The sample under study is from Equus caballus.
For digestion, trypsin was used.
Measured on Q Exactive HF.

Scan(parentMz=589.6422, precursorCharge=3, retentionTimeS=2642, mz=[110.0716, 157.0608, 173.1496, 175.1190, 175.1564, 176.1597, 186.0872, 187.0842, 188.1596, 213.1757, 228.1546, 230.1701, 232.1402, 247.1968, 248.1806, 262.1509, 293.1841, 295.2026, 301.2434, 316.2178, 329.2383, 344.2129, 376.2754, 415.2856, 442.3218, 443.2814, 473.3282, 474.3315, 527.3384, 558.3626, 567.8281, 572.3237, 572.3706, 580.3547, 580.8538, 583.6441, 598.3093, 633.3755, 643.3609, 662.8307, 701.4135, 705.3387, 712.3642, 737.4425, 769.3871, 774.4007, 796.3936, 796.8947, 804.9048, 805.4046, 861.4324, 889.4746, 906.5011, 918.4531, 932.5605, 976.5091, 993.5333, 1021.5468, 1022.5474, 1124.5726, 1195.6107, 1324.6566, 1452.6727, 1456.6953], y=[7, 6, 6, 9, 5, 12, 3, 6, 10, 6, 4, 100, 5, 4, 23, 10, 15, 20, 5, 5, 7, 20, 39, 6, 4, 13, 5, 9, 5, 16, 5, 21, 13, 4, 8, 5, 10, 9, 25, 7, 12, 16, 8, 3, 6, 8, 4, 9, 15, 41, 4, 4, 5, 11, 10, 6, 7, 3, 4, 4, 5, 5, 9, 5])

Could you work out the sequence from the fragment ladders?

The precursor is at m/z 589.6422, its charge is 3+, and its neutral mass is 1765.905 Da.

The y ladder begins at 19.018 (water plus a proton) and is read from the C-terminus:
y1 376.2754: +357.2576 = K(+229.16)
y 906.5011: +530.2257 = unidentified residues
y 993.5333: +87.0322 = S
y 1124.5726: +131.0393 = M
y 1195.6107: +71.0381 = A
y 1324.6566: +129.0459 = E
MH+ exceeds the last y ion by 442.26, corresponding to possibly N + V, after taking off the terminal +229.16

b ladder as read from the N-terminus, with a proton (1.007) as the base:
b1 344.2129: +343.2056 = N with the terminal +229.16
b2 443.2814: +99.0685 = V
b3 572.3237: +129.0423 = E
b4 643.3609: +71.0372 = A
b5 774.4007: +131.0398 = M
b6 861.4324: +87.0317 = S
b7 918.4531: +57.0207 = G

The complement of y 376.2754 lies 473.19 from b 918.4531: unidentified residues

These steps get as far as [TMT6plex]-NVEAMSG<473.19>K[TMT6plex], leaving the gaps open.

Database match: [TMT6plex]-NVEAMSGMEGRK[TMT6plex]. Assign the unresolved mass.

MEGR weighs 473.206, for the gap of 473.19.
Total: 1765.922 Da calculated, 1765.905 Da from the precursor.

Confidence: very high, 99%
Ions assigned: whole tag = 230.1701 | y3++ = 295.2026 | a1 = 316.2178 | b1 = 344.2129 | y1 = 376.2754 | a2 = 415.2856 | b2 = 443.2814 | b3 = 572.3237 | y3-NH3 = 572.3706 | parent-H2O+++ = 583.6441 | y9++ = 598.3093 | b4 = 643.3609 | y10++ = 662.8307 | y4-NH3 = 701.4135 | y11++ = 712.3642 | b5 = 774.4007 | b6 = 861.4324 | y6-NH3 = 889.4746 | y6 = 906.5011 | b7 = 918.4531 | y7-NH3 = 976.5091 | y7 = 993.5333 | y8 = 1124.5726 | y9 = 1195.6107 | y10 = 1324.6566